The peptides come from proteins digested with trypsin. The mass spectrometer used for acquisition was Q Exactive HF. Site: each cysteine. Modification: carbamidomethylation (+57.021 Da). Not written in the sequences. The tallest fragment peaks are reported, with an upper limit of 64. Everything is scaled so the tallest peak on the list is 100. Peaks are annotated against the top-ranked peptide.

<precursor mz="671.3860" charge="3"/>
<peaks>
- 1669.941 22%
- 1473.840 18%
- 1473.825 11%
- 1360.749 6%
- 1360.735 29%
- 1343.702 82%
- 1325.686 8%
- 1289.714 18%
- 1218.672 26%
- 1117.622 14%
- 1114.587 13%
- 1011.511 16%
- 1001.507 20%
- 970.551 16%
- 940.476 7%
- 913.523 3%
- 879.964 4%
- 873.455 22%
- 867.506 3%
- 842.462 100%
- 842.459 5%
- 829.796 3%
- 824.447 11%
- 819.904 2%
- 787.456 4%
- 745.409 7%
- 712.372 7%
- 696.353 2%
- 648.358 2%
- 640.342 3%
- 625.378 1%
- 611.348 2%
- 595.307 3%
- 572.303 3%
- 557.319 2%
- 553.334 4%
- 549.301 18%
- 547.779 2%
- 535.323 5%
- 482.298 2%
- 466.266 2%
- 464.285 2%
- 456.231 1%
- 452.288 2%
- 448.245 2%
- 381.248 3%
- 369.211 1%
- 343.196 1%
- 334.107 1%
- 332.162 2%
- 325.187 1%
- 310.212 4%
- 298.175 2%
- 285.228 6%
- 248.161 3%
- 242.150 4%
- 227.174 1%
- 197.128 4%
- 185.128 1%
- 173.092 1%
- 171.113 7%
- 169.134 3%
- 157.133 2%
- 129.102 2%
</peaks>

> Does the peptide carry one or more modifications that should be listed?
No.

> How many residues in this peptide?
A total of 20 residues.

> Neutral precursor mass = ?
By the relation M = (m/z − 1.00728) × 3, M is 2011.136 Da.

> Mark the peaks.
* 129.102 = y1-H2O
* 169.134 = int. PV-CO
* 171.113 = b2
* 173.092 = int. AT
* 197.128 = int. PV
* 242.150 = b3
* 248.161 = y2
* 298.175 = int. TPV
* 310.212 = int. PVL
* 325.187 = b4-H2O
* 343.196 = b4
* 369.211 = int. VATP
* 381.248 = int. PVLA
* 448.245 = y4
* 452.288 = int. PVLAA
* 466.266 = int. PPTVA
* 553.334 = int. PVLAAT
* 595.307 = int. PPTVAE
* 648.358 = y6
* 745.409 = y7
* 824.447 = y8-H2O
* 842.462 = y8
* 970.551 = y9
* 1117.622 = y10
* 1218.672 = y11
* 1289.714 = y12
* 1360.749 = y13
* 1473.825 = y14
* 1669.941 = y16

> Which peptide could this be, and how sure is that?
AVATPVLAATFKPPTVAETK (confidence 99%)
Further peaks fit a co-eluting peptide: AIM(ox)ADLYPSFAK (2+), giving b2 185.128, b3 332.162, y5 549.301, y8 940.476, y9 1011.511